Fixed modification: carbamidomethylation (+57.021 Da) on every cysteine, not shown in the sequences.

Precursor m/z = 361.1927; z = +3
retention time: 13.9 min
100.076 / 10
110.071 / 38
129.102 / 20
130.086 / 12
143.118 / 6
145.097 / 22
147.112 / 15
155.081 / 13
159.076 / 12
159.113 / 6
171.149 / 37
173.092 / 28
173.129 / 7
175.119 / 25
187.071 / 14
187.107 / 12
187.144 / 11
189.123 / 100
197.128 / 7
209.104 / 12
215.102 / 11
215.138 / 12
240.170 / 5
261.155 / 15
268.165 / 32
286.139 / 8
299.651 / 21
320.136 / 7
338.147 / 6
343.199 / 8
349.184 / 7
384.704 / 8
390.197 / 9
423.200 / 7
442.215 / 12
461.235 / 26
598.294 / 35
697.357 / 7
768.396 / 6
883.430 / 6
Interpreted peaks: y1 +K (147.112) | y3 +GG (261.155) | y4 +E (390.197) | y5 +A (461.235) | y6 +H (598.294) | y6^2+ (299.651) | y7 +V (697.357) | y7^2+ (349.184) | y8 +A (768.396) | y8^2+ (384.704) | y9 +D (883.430) | y9^2+ (442.215) | y1-18 (129.102) | y1-17 (130.086) | y2-17 (187.107) | a2 (171.149) | int(DA-28) (159.076) | int(DA) (187.071) | int(HA) (209.104) | int(VD) (215.102) | int(VDA) (286.139) | int(HAE-18) (320.136) | int(HAE) (338.147) | int(DAVH) (423.200) | imm H (110.071)
Candidates:
1. VVDAVHAEGGK (very high)
Calculated mass: 1080.5564 Da
Error: -0.1 ppm

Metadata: The proteins underwent trypsin digestion. Instrument | Q Exactive.